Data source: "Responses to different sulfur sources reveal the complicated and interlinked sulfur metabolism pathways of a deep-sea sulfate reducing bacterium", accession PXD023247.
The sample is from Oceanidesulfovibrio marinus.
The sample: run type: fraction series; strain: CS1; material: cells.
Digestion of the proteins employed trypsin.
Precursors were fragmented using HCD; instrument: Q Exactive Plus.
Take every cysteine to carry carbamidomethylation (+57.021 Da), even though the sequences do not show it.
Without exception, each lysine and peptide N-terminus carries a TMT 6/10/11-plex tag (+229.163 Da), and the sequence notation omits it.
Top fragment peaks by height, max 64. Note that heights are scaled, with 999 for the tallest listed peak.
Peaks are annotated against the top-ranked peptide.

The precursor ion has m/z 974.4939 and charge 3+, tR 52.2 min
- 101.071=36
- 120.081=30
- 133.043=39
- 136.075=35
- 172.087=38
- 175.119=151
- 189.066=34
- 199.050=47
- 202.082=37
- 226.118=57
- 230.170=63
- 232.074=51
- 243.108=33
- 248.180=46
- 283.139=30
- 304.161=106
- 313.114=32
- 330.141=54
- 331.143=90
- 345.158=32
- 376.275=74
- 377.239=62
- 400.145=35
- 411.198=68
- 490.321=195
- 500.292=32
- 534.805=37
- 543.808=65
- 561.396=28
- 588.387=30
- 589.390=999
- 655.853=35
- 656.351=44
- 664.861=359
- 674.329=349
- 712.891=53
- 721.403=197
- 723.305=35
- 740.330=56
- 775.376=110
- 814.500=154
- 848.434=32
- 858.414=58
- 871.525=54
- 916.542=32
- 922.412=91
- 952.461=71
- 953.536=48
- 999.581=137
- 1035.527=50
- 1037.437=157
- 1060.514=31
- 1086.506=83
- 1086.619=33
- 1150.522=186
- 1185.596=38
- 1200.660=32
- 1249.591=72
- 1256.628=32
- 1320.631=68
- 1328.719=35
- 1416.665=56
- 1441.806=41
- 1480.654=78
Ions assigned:
y1 +R	175.119
y2 +E	304.161
y5 +PCI	674.329
y6 +T	775.376
y7 +M(ox)	922.412
y8 +D	1037.437
y9 +L	1150.522
y10 +V	1249.591
y11 +A	1320.631
y12 +C	1480.654
b1 +F	377.239
b2 +I	490.321
b3 +V	589.390
b5 +PQ	814.500
b6 +G	871.525
b7 +Q	999.581
b8 +S	1086.619
b9 +N	1200.660
b10 +Q	1328.719
b11 +L	1441.806
y7-CH4SO	858.414
y10-CH4SO	1185.596
y11-CH4SO	1256.628
y12-CH4SO	1416.665
a3	561.396
internal-SN	202.082
internal-PQ	226.118
internal-CA	232.074
internal-NQ	243.108
internal-PQG	283.139
internal-QSN	330.141
internal-CAV	331.143
internal-LCA	345.158
internal-PQGQ	411.198
immonium Q	101.071
immonium F	120.081
immonium C(cam)	133.043
whole tag	230.170
Suggested sequence: FIVPQGQSNQLCAVLDM(ox)TPCIER [99%]
Precursor error: +5.2 ppm
Matched intensity: 71%
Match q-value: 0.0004
Protein match: DUF493 domain-containing protein (DQK91_13980, A0A6P1ZH77)
Measured neutral mass: 2920.460 Da
Order taken from the database: P4-Q5, P19-I21